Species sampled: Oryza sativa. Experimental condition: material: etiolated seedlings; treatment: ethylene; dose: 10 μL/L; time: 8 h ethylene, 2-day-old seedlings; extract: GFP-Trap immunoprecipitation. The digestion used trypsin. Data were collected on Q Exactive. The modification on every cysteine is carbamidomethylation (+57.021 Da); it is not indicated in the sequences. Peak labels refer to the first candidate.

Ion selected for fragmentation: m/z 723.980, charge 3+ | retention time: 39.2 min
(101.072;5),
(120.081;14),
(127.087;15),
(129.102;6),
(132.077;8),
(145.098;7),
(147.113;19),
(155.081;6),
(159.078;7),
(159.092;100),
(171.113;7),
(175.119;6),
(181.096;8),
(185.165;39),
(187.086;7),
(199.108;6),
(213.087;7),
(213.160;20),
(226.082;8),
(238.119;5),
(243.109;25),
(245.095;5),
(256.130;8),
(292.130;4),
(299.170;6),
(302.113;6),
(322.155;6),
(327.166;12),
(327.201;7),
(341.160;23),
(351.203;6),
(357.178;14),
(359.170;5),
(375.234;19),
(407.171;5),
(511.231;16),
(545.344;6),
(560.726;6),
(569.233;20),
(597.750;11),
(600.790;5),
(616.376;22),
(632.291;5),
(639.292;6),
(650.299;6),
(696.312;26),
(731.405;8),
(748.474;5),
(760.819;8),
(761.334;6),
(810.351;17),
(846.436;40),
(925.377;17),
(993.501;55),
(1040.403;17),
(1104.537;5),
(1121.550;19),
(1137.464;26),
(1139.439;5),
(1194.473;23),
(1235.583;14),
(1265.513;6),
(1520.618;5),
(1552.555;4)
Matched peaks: 147.113: y1+, 351.203: y3+, 511.231: y4+, 639.292: y6+, 696.312: y7+, 810.351: y8+, 925.377: y9+, 1040.403: y10+, 1137.464: y11+, 569.233: y11++, 1194.473: y12+, 597.750: y12++, 1265.513: y13+, 1520.618: y16+, 760.819: y16++, 359.170: b3+, 650.299: b6+, 129.102: y1-H2O+, 560.726: y11-NH3++, 155.081: b2-H2O+, 341.160: b3-H2O+, 632.291: b6-H2O+, 145.098: a2+, 171.113: int(PT-CO), 181.096: int(PT-H2O), 199.108: int(PT), 213.087: int(PD), 238.119: int(PTG-H2O), 256.130: int(PTG), 292.130: int(YGA), 327.166: int(GAPT), 407.171: int(WYG), 120.081: imm F, 159.092: imm W
Rank 1: ATWYGAPTGAGPDDNGGACGFK
How sure: 0.99
Runners-up: none close
Modifications: only the fixed ones; Molecular formula: C94H132N26O32S; Share of listed intensity explained: 54%; Neutral mass: 2168.918 Da